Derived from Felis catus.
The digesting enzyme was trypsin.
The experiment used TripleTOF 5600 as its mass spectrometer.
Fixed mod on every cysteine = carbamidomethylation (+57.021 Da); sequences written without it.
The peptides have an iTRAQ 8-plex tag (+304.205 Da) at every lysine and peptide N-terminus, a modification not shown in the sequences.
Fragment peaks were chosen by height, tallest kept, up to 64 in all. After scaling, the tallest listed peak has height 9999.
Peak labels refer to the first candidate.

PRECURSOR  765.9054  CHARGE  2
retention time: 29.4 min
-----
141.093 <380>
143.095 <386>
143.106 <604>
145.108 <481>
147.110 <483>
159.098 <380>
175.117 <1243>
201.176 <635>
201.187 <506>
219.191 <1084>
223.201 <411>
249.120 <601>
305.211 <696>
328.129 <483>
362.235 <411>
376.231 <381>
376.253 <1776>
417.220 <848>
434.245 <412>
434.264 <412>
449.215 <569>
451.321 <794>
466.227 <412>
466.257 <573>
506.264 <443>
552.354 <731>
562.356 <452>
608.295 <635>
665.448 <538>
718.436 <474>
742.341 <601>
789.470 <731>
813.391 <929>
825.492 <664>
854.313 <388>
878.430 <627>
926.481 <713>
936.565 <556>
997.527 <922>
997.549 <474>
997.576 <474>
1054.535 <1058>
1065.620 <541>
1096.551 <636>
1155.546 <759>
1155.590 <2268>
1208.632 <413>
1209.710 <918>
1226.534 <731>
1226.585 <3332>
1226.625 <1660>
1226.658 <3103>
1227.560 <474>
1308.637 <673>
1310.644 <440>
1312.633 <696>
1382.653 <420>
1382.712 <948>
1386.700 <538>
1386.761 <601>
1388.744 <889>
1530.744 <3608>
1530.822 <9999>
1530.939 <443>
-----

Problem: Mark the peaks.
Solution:
175.117,y1
742.341,y5
813.391,y6
926.481,y7
1054.535,y8
1155.590,y9
376.253,b1
718.436,b4
789.470,b5
449.215,y3-NH3
1530.822,prec
305.211,whole tag

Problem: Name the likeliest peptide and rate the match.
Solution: ATQLAFEYQR - very likely

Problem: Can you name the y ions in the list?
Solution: y1, y5, y6, y7, y8 and y9.

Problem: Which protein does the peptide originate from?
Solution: 2-oxoadipate dehydrogenase complex component E1 (DHTKD1, A0ABI7Y358), residues 409 to 418.

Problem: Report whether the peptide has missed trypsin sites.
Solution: Zero.

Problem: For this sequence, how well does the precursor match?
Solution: The calculated m/z equals 765.9145; accordingly, the error equals -11.9 ppm.